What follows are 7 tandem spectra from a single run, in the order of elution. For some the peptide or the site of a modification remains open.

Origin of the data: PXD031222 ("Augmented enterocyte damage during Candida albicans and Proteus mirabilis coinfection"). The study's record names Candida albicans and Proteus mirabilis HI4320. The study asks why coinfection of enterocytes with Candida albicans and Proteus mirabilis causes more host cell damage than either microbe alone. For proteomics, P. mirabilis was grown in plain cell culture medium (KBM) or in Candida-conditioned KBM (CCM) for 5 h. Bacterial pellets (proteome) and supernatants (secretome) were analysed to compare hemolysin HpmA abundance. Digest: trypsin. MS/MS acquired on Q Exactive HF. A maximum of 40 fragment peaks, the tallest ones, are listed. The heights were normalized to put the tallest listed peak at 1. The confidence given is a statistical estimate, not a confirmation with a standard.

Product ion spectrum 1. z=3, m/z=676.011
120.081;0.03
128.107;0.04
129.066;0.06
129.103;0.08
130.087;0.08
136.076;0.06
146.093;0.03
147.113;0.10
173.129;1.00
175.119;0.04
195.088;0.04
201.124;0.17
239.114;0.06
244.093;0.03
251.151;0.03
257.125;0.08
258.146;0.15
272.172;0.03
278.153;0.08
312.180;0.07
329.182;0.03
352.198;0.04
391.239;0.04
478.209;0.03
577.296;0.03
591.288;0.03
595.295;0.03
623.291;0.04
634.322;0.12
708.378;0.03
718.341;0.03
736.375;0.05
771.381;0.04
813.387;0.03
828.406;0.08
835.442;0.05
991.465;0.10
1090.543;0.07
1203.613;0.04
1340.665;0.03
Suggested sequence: SLGAQQTHLVYGHGGELMK, secure
Fragment assignments: {"147.113": "y1", "278.153": "y2", "391.239": "y3", "577.296": "y5", "634.322": "y6", "771.381": "y7", "828.406": "y8", "991.465": "y9", "1090.543": "y10", "1203.613": "y11", "1340.665": "y12", "201.124": "b2", "258.146": "b3", "329.182": "b4", "129.103": "y1-H2O", "130.087": "y1-NH3", "173.129": "a2", "129.066": "internal-GA", "195.088": "internal-GH", "239.114": "internal-TH", "244.093": "internal-GGE", "251.151": "internal-HL", "257.125": "internal-QQ", "352.198": "internal-THL", "136.076": "imm(Y)"}

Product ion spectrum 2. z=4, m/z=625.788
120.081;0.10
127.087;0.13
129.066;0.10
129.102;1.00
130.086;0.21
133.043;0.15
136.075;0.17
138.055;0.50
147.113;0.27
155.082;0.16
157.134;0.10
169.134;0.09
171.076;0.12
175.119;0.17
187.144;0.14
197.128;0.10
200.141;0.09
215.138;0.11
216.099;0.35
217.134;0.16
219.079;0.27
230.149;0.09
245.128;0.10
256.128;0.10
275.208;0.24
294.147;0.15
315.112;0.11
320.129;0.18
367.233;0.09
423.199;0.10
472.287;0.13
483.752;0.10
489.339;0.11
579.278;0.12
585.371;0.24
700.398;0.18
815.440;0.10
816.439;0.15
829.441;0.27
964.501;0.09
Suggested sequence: AM[Oxidation]TPGC[Carbamidomethyl]TTQAC[Carbamidomethyl]GLRDEMDTLKK, uncertain
Fragment assignments: {"147.113": "y1", "275.208": "y2", "489.339": "y4", "219.079": "b2", "320.129": "b3", "129.102": "y1-H2O", "130.086": "y1-NH3", "155.082": "b2-CH4SO", "256.128": "b3-CH4SO", "133.043": "imm(C(cam))"}
Likely also present: GDLHEDLPSIR, charge 2, m/z 626.32; its peaks: y1 175.119, b4 423.199, y4 472.287, y5 585.371, y6 700.398, y7 829.441

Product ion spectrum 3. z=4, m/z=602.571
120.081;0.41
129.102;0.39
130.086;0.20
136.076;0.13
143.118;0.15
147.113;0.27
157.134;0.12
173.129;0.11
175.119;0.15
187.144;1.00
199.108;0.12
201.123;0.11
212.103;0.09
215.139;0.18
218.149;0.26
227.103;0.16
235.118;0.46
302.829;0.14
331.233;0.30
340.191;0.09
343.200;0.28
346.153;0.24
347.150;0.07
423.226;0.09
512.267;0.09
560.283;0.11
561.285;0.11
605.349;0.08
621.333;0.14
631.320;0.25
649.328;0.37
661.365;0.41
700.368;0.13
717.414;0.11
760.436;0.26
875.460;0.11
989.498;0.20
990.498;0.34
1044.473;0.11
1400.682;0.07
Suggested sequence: HPELTAIPTRPFGGSEDATVLAK, probable
Fragment assignments: {"147.113": "y1", "218.149": "y2", "331.233": "y3", "717.414": "y7", "235.118": "b2", "649.328": "b6", "129.102": "y1-H2O", "130.086": "y1-NH3", "201.123": "y2-NH3", "346.153": "b3-H2O", "560.283": "b5-H2O", "631.320": "b6-H2O", "621.333": "a6", "187.144": "internal-LT-CO", "199.108": "internal-PT", "215.139": "internal-LT", "227.103": "internal-PE", "512.267": "internal-PELTA", "120.081": "imm(F)"}

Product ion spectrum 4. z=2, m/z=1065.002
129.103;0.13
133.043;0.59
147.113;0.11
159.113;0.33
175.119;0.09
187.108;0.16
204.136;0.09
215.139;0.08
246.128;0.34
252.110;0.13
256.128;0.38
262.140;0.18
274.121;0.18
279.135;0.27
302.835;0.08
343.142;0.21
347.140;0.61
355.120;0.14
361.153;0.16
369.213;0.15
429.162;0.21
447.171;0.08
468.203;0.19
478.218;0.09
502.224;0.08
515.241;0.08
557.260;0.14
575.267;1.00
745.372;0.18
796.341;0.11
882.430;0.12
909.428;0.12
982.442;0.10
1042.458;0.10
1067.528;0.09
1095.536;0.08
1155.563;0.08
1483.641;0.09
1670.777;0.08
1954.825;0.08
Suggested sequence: SVC[Carbamidomethyl]ISVNDVIC[Carbamidomethyl]HGIPSEDK, secure
Fragment assignments: {"147.113": "y1", "262.140": "y2", "478.218": "y4", "575.267": "y5", "745.372": "y7", "882.430": "y8", "1042.458": "y9", "1155.563": "y10", "187.108": "b2", "347.140": "b3", "129.103": "y1-H2O", "557.260": "y5-H2O", "159.113": "a2", "246.128": "internal-C[Carbamidomethyl]I-CO", "274.121": "internal-C[Carbamidomethyl]I", "343.142": "internal-C[Carbamidomethyl]IS-H2O", "355.120": "internal-C[Carbamidomethyl]HG", "361.153": "internal-C[Carbamidomethyl]IS", "429.162": "internal-PSED", "468.203": "internal-IC[Carbamidomethyl]HG", "133.043": "imm(C(cam))"}

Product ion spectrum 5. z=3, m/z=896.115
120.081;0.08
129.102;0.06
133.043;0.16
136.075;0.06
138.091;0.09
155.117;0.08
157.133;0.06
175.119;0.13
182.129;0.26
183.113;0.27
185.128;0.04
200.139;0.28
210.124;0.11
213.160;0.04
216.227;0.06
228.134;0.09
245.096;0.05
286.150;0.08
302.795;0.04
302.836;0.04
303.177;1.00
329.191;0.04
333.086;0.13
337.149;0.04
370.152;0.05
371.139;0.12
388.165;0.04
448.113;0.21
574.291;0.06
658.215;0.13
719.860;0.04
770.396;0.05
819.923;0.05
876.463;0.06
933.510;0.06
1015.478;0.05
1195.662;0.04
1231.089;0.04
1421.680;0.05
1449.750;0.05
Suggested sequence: QVC[Carbamidomethyl]GDDFLLVTPGIRPAGSEVGDQR, probable
Fragment assignments: {"175.119": "y1", "303.177": "y2", "574.291": "y5", "1015.478": "y10", "770.396": "y15 2+", "819.923": "y16 2+", "876.463": "y17 2+", "228.134": "b2", "388.165": "b3", "286.150": "y2-NH3", "210.124": "b2-H2O", "370.152": "b3-H2O", "371.139": "b3-NH3", "658.215": "b6-NH3", "200.139": "a2", "213.160": "internal-LV", "333.086": "internal-C[Carbamidomethyl]GD", "448.113": "internal-C[Carbamidomethyl]GDD", "120.081": "imm(F)", "133.043": "imm(C(cam))"}

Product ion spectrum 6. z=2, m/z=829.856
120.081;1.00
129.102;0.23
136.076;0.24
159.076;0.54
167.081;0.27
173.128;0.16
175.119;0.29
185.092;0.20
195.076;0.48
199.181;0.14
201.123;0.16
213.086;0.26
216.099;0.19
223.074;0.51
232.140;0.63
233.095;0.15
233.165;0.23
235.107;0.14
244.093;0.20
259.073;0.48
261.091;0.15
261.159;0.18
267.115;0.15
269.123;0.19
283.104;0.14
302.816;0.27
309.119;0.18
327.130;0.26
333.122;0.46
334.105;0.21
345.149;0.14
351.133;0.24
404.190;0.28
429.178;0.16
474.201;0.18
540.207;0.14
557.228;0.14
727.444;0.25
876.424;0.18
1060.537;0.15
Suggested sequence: ETNFTELMNEVQM[Oxidation]G, uncertain
Fragment assignments: {"223.074": "y2", "351.133": "y3", "159.076": "y2-CH4SO", "333.122": "y3-H2O", "334.105": "y3-NH3", "213.086": "b2-H2O", "327.130": "b3-H2O", "474.201": "b4-H2O", "120.081": "imm(F)"}

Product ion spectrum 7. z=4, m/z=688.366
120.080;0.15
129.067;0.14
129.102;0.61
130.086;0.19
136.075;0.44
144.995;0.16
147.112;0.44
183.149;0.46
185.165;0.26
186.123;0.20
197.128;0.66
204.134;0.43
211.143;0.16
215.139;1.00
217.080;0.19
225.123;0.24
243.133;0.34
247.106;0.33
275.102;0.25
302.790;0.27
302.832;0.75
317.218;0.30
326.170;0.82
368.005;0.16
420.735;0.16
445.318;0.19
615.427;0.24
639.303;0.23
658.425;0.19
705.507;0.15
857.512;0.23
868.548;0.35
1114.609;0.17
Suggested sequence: ELVLNDTHFDNKPIDMPLDILLGK, probable
Fragment assignments: {"147.112": "y1", "204.134": "y2", "317.218": "y3", "868.548": "y8", "1114.609": "y10", "243.133": "b2", "129.102": "y1-H2O", "130.086": "y1-NH3", "186.123": "y2-H2O", "225.123": "b2-H2O", "215.139": "a2", "326.170": "internal-PID", "120.080": "imm(F)"}